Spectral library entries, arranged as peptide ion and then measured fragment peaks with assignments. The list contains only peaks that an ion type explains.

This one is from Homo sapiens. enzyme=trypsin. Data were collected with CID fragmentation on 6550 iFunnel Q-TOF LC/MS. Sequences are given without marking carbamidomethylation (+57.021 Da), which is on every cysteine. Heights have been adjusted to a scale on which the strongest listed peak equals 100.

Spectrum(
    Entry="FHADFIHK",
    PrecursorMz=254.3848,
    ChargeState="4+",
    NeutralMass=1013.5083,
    peaks=[
    (84.079,11,"immonium K-17"),
    (86.096,29,"immonium L/I"),
    (110.071,33,"immonium H"),
    (120.080,100,"immonium F"),
    (129.100,4,"y1-18"),
    (142.590,13,"y2^2"),
    (143.070,7,"b2^2"),
    (147.111,4,"y1"),
    (266.162,10,"y2-18"),
    (272.664,29,"y4^2"),
    (284.172,20,"y2"),
    (285.133,13,"b2"),
    (289.821,38,"y7^3"),
    (290.141,6,"b7^3"),
    (324.129,5,"internal HAD"),
    (330.173,4,"y5^2"),
    (365.692,5,"y6^2"),
    (397.252,4,"y3"),
    (471.195,4,"b4")
]
)
Match probability: 0.99

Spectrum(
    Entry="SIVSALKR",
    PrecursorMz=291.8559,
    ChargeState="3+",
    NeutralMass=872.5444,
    peaks=[
    (60.044,24,"a1"),
    (72.081,39,"immonium V"),
    (73.085,4,"immonium V+i"),
    (86.096,19,"immonium L/I"),
    (159.114,5,"internal VS-28"),
    (173.129,100,"a2"),
    (175.122,3,"y1"),
    (187.107,5,"internal VS"),
    (201.124,13,"b2"),
    (287.687,16,"y5^2"),
    (303.211,2,"y2"),
    (328.216,2,"y6-18^2"),
    (337.222,94,"y6^2"),
    (393.763,5,"y7^2"),
    (416.291,3,"y3"),
    (487.334,12,"y4"),
    (574.368,17,"y5")
]
)
Match probability: 0.99

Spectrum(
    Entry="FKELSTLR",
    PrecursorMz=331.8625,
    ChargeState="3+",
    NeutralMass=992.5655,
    peaks=[
    (84.080,17,"immonium K-17"),
    (86.096,39,"immonium L/I"),
    (102.055,15,"immonium E"),
    (120.080,100,"immonium F"),
    (175.119,22,"y1"),
    (189.085,14,"internal ST"),
    (195.130,24,"y3^2"),
    (238.641,14,"y4^2"),
    (276.168,26,"b2"),
    (288.202,46,"y2"),
    (325.857,26,"p-18^3"),
    (389.250,70,"y3"),
    (405.207,16,"b3"),
    (423.753,11,"y7^2"),
    (476.282,45,"y4")
]
)
Match probability: 0.99